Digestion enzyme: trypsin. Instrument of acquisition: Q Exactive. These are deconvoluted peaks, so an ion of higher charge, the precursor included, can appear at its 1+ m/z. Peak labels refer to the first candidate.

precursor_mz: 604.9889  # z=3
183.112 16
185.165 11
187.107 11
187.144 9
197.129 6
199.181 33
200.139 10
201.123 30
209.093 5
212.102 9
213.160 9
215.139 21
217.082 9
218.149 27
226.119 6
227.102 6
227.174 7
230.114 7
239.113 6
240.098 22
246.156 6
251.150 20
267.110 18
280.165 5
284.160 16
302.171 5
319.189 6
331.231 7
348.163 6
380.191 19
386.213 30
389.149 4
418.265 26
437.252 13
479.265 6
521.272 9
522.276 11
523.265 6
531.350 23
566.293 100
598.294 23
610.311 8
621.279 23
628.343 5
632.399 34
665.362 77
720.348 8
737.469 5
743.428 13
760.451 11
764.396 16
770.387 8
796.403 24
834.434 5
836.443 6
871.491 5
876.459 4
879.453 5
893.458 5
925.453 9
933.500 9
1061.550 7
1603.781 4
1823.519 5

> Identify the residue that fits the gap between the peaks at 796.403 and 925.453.
Between the peaks lies a gap of 129.050, matching glutamate (E), for which the residue mass is 129.043.

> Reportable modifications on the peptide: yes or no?
None.

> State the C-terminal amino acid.
K, lysine.

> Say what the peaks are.
internal VL-CO 185.165
b2 187.107
internal TL-CO 187.144
internal TL-H2O 197.129
y2-H2O 200.139
y2-NH3 201.123
internal QT-H2O 212.102
internal VL 213.160
internal TL 215.139
y2 218.149
internal QT 230.114
internal HE-CO 239.113
internal LH 251.150
internal HE 267.110
internal TLS-H2O 284.160
internal TLS 302.171
y3 331.231
internal LHE 380.191
internal MEQ 389.149
y4 418.265
b4 437.252
y5 531.350
b5 566.293
y6 632.399
b6 665.362
y7-NH3 743.428
y7 760.451
b7 796.403
y8-NH3 871.491
b8 925.453

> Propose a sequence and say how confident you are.
SVLHEVMEQQTLSIAK
Confidence in the match: very high

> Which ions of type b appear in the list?
b2, b4, b5, b6, b7 and b8.

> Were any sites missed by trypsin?
Zero missed sites.

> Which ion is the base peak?
At m/z 566.293: b5, corresponding to the first 5 residues (SVLHE), charge 1+.